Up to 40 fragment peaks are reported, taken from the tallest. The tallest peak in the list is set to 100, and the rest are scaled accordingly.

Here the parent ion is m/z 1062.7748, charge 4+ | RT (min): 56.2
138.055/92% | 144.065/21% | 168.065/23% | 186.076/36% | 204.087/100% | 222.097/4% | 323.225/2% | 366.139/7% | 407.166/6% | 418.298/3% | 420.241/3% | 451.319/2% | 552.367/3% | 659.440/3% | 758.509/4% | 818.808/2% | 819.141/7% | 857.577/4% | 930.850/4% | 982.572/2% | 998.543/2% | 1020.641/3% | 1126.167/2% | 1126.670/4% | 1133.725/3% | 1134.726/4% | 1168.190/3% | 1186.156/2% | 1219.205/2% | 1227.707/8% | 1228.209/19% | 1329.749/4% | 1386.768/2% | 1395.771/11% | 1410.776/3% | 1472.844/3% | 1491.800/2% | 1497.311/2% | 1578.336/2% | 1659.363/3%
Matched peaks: no ion series assigned
Call: not identified
Observed mass: 4247.070 Da

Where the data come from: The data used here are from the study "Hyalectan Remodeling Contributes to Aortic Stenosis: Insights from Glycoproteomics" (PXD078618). The material is from Homo sapiens. Sample details: material: aortic valve leaflet; extract: guanidine HCl extract, glycopeptide enriched (HILIC-Z); multiplexed groups: control valve, noncalcified and calcified regions of diseased valve, pooled reference. The digest was prepared with trypsin. The spectra come from Orbitrap Ascend, and fragmentation was by HCD.